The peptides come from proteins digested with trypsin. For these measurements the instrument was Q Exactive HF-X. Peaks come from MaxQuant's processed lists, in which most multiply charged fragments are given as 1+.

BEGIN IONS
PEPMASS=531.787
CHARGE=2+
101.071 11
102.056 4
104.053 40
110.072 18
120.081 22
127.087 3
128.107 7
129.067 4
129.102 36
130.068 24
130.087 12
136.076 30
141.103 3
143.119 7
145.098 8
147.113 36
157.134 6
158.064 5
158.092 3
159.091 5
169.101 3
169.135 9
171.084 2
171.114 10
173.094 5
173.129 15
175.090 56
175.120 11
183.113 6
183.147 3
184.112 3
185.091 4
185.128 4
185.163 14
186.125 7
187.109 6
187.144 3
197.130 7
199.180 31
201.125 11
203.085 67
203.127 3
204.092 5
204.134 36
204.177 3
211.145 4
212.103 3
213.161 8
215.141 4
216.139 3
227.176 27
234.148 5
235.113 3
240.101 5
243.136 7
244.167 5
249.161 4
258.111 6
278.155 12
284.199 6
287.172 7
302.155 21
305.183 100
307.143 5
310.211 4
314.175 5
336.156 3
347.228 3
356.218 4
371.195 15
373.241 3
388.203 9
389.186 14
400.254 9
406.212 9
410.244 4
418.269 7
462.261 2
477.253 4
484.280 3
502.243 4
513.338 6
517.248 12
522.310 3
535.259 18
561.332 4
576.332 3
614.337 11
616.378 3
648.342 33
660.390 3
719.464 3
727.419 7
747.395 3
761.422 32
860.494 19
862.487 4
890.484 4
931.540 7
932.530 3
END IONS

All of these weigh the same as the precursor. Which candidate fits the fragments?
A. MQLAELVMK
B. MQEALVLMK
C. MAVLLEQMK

Candidate C. Matched ions (b and y): 3 for A, 3 for B and 10 for C.

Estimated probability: 99%
Peak labels: 147.113 = y1+, 278.155 = y2+, 406.212 = y3+, 535.259 = y4+, 648.342 = y5+, 761.422 = y6+, 860.494 = y7+, 931.540 = y8+, 203.085 = b2+, 302.155 = b3+, 129.102 = y1-H2O+, 130.087 = y1-NH3+, 388.203 = y3-H2O+, 389.186 = y3-NH3+, 517.248 = y4-H2O+, 175.090 = a2+, 284.199 = int(AVL), 356.218 = int(LLE), 371.195 = int(LEQ), 484.280 = int(LLEQ), 101.071 = imm(Q), 102.056 = imm(E), 104.053 = imm(M)